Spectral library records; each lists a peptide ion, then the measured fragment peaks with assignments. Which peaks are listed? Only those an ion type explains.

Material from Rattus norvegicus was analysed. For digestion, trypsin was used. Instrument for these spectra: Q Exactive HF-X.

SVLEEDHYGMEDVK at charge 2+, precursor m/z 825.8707
228.170 14 y2-H2O
246.180 100 y2
300.190 27 b3
301.130 12 int HY
361.210 11 y3
621.300 9 y5
676.280 15 y11++
678.310 42 y6
732.820 39 y12++
782.360 12 y13++
810.370 19 b7
841.370 27 y7
973.420 13 b8
978.440 34 y8
1093.460 19 y9
1222.500 26 y10
1290.510 14 b11
1351.570 20 y11
1405.550 47 b12
1464.630 20 y12
Estimated confidence: 99%

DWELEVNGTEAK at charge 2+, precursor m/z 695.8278
200.140 2 y2-H2O
201.120 3 y2-NH3
218.150 10 y2
229.120 2 int EV
255.110 4 int NGT-H2O
273.120 3 int NGT
274.120 100 a2
284.100 27 b2-H2O
316.130 4 int WE
329.180 8 y3-H2O
347.190 7 y3
402.160 3 int NGTE
413.140 4 b3-H2O
431.160 34 b3
448.240 7 y4
505.260 16 y5
544.240 3 b4
602.280 6 y6-NH3
619.300 30 y6
673.290 3 b5
701.340 2 y7-NH3
718.370 29 y7
829.410 6 y8-H2O
830.400 3 y8-NH3
847.410 34 y8
942.490 3 y9-H2O
943.470 4 y9-NH3
960.500 36 y9
1071.540 8 y10-H2O
1072.520 4 y10-NH3
1089.540 24 y10
Estimated confidence: 99%

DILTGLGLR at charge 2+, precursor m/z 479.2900
201.120 100 a2
215.140 5 int LT
229.120 32 b2
271.180 1 y2-NH3
328.200 5 y3-NH3
329.180 1 int TGLG
342.200 3 b3
345.220 8 y3
356.230 2 y7-H2O++
441.290 1 y4-NH3
443.250 1 b4
458.310 4 y4
498.300 2 y5-NH3
515.330 34 y5
598.370 2 y6-H2O
599.350 2 y6-NH3
616.380 60 y6
711.450 6 y7-H2O
712.440 4 y7-NH3
729.460 56 y7
Estimated confidence: 99%

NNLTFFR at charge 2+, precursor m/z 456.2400
201.100 7 a2
212.070 28 b2-NH3
229.090 44 b2
305.160 21 y2-NH3
322.190 25 y2
325.150 9 b3-NH3
342.180 8 b3
452.230 7 y3-NH3
469.260 58 y3
552.290 31 y4-H2O
570.300 100 y4
666.370 4 y5-NH3
683.390 52 y5
780.410 10 y6-NH3
797.430 6 y6
Estimated confidence: 99%

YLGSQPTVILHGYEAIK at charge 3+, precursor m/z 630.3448
216.100 5 int SQ
249.160 100 a2
255.110 10 int GSQ-H2O
260.200 6 y2
273.120 7 int GSQ
277.150 24 b2
331.240 7 y3
334.180 4 b3
409.210 10 y7++
411.260 9 int PTVI
522.300 6 y9++
571.840 4 y10++
596.820 3 b11-NH3++
623.340 4 y5
662.370 8 y12-NH3++
670.880 32 y12++
680.360 21 y6
715.370 3 b13++
725.910 4 y13-H2O++
726.400 11 y13-NH3++
806.940 6 y15++
817.420 27 y7
930.510 24 y8
1043.590 20 y9
1142.670 8 y10
1243.700 5 y11
1340.760 22 y12
Estimated confidence: 99%